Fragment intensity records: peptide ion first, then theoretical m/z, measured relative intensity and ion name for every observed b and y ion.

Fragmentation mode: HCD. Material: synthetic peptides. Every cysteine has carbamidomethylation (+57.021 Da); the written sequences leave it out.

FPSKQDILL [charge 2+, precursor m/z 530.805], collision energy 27
132.10   290 y1+
245.13   110 b2+
245.19   450 y2+
332.16   20 b3+
352.17   70 b6++
408.72   370 b7++
457.27   689 y8++
460.26   10 b4+
465.26   390 b8++
588.31   30 b5+
703.34   180 b6+
729.45   40 y6+
816.43   999 b7+
913.54   130 y8+
929.51   360 b8+

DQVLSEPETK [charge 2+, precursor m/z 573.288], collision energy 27
147.11   20 y1+
244.09   999 b2+
248.16   50 y2+
343.16   430 b3+
456.25   70 b4+
474.26   270 y4+
603.30   70 y5+
672.32   20 b6+
690.33   529 y6+
803.41   739 y7+
902.48   529 y8+

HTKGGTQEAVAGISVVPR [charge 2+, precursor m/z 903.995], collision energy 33
175.12   191 y1+
239.11   779 b2+
272.17   382 y2+
367.21   88 b3+
371.24   103 y3+
424.23   59 b4+
470.31   59 y4+
481.25   44 b5+
505.26   250 b10++
557.34   220 y5+
582.30   44 b6+
670.42   44 y6+
710.36   59 b7+
727.45   294 y7+
784.94   779 y16++
798.48   455 y8+
835.47   294 y17++
839.40   441 b8+
897.55   279 y9+
910.44   44 b9+
968.59   441 y10+
1009.51   73 b10+
1080.54   59 b11+
1097.63   264 y11+
1137.56   29 b12+
1225.69   250 y12+
1250.65   44 b13+
1326.74   147 y13+
1383.76   250 y14+
1440.78   999 y15+
1535.82   44 b16+
1568.88   558 y16+
1669.92   132 y17+

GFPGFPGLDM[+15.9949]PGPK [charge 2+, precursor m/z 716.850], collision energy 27
205.10   20 b2+
302.15   220 b3+
359.17   60 b4+
398.24   30 y4+
464.23   170 y9++
506.24   180 b5+
537.77   90 y10++
545.28   40 y5+
614.81   999 y12++
660.30   30 y6+
773.40   10 b8+
830.41   50 y8+
927.46   779 y9+
1074.53   30 y10+
1131.55   50 y11+
1228.60   30 y12+

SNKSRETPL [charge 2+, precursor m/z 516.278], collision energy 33
202.08   110 b2+
229.15   999 y2+
287.16   20 b5++
330.20   40 y3+
351.68   30 b6++
402.20   50 b7++
415.74   170 y7++
450.73   100 b8++
472.76   80 y8++
615.35   60 y5+
702.38   609 y6+
803.40   450 b7+
830.47   340 y7+

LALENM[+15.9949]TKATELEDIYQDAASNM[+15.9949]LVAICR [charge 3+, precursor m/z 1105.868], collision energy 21
175.12   77 y1+
335.15   599 y2+
448.23   323 y3+
519.27   999 y4+
611.31   31 y11++
618.34   154 y5+
730.87   31 b13++
731.42   92 y6+
732.85   46 y13++
788.38   261 b14++
789.38   77 b7+
814.38   92 y14++
844.92   108 b15++
878.46   46 y7+
926.46   92 b16++
990.49   92 b17++
992.50   154 y8+
1048.00   108 b18++
1079.53   369 y9+
1083.52   123 b19++
1089.56   31 b10+
1119.04   123 b20++
1150.57   215 y10+
1162.55   46 b21++
1218.60   46 b11+
1219.57   61 b22++
1221.61   108 y11+
1293.09   46 b23++
1331.69   31 b12+
1336.63   169 y12+
1349.63   77 b24++
1399.17   169 b25++
1434.69   77 b26++
1460.73   31 b13+
1464.69   77 y13+
1491.23   77 b27++
1575.76   31 b14+
1627.76   61 y14+
1688.84   77 b15+
1851.90   31 b16+

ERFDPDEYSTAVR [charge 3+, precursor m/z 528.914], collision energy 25
175.12   60 y1+
223.64   20 y4++
267.16   50 y5++
274.19   70 y2+
286.15   20 b2+
323.15   20 b5++
345.22   210 y3+
348.69   80 y6++
380.67   80 b6++
445.19   220 b7++
446.27   400 y4+
519.25   30 y9++
526.72   140 b8++
533.30   999 y5+
548.25   360 b4+
570.24   60 b9++
645.30   30 b5+
696.37   340 y6+
760.33   290 b6+
825.41   80 y7+
889.37   599 b7+
1052.43   60 b8+

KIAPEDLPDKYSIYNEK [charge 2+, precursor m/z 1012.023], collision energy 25
313.22   166 b3+
654.35   333 b6+
767.43   333 b7+
855.91   833 y14++
891.43   999 y15++
938.97   333 b16++
947.98   500 y16++
1256.62   333 y10+
1369.70   333 y11+
1710.82   333 y14+

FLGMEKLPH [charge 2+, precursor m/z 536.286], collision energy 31
156.08   719 y1+
253.13   559 y2+
261.16   360 b2+
318.18   260 b3+
366.21   130 y3+
377.70   50 y6++
406.21   549 y7++
449.22   30 b4+
462.75   480 y8++
494.31   110 y4+
623.35   190 y5+
706.36   30 b6+
754.39   80 y6+
811.41   999 y7+
819.44   130 b7+
916.50   100 b8+
924.50   80 y8+

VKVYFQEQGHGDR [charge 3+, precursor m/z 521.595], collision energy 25
175.12   30 y1+
228.17   250 b2+
242.62   20 y4++
271.13   20 y5++
327.24   100 b3+
335.16   20 y6++
347.17   50 y3+
399.68   10 y7++
463.71   50 y8++
484.23   30 y4+
490.30   20 b4+
537.24   250 y9++
541.25   90 y5+
608.81   10 b10++
618.77   490 y10++
668.31   999 y11++
669.31   200 y6+
694.83   20 b12++
732.35   60 y12++
798.35   40 y7+
926.41   20 y8+
1073.48   20 y9+